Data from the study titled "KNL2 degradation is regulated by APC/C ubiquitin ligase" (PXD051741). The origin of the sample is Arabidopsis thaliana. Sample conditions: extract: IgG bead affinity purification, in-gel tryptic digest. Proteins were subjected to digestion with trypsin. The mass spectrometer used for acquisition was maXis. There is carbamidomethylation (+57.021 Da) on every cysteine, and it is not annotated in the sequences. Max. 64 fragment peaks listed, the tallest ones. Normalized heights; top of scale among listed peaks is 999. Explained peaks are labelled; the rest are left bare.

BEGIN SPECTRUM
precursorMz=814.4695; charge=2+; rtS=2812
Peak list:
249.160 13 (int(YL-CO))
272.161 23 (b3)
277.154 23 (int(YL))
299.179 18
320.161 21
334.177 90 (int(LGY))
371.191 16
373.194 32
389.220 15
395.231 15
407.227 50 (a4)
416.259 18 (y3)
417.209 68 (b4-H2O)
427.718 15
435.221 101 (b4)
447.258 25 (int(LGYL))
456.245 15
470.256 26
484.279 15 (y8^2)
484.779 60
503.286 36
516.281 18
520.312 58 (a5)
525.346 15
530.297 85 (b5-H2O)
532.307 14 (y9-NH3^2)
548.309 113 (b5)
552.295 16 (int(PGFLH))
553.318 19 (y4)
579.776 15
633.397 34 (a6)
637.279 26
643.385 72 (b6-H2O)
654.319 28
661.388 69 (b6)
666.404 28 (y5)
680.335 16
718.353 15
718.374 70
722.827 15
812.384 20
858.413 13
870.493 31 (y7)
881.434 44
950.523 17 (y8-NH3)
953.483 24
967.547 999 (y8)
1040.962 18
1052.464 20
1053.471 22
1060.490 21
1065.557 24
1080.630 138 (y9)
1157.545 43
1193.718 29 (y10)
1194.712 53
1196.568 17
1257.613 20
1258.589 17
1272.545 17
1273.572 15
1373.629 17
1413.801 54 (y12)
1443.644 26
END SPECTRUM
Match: TLGYLIPGFLHLQR - near certain, 99%
Modified residues: none | Elemental formula: C78H122N20O18 | Mass error: -0.1 ppm | Matched intensity: 71% | Stretches of unproven order: T1-L2, G8-F9, L12-R14